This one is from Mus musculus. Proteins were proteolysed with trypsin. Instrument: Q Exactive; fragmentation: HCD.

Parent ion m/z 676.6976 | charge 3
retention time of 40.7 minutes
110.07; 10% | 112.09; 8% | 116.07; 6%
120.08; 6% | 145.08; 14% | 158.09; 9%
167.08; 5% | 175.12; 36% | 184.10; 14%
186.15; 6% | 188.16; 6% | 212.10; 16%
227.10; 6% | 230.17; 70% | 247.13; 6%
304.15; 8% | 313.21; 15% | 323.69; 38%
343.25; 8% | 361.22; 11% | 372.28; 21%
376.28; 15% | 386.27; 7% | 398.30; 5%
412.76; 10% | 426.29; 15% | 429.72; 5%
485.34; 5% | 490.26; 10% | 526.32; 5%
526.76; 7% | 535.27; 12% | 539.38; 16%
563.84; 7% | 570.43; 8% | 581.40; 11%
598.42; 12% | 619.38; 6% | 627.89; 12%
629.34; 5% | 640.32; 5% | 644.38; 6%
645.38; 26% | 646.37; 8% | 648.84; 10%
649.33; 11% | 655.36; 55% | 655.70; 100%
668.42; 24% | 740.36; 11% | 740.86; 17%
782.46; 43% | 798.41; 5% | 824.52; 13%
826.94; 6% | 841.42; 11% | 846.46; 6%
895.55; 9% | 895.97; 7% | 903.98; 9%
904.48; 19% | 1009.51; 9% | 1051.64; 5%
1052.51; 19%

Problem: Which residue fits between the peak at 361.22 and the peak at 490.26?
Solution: A difference of 129.04 is observed; it matches glutamate (E), residue mass 129.04.

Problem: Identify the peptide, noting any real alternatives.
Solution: [TMT6plex]-M[Oxidation]ILENIPNPDREVSR
Confidence in the match: very strong

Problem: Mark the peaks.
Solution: {"y1 +R": 175.12, "y3 +VS": 361.22, "y4 +E": 490.26, "y5 +R": 646.37, "y5²⁺": 323.69, "y7²⁺ +PD": 429.72, "y9²⁺ +PN": 535.27, "y11²⁺ +NI": 648.84, "b5": 846.46, "y1-NH3": 158.09, "y5-NH3": 629.34, "y7-NH3": 841.42, "y9-NH3": 1052.51, "y9-NH3²⁺": 526.76, "y11-NH3²⁺": 640.32, "b2-CH4SO": 426.29, "b3-CH4SO": 539.38, "b4-CH4SO": 668.42, "b5-CH4SO": 782.46, "b6-CH4SO": 895.55, "p-CH4SO³⁺": 655.36, "imm R-NH3": 112.09, "cleaved tag": 230.17, "y11²⁺ isotope": 649.33, "p-CH4SO³⁺ isotope": 655.70}

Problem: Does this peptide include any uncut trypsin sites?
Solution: 1, C-terminal to R11.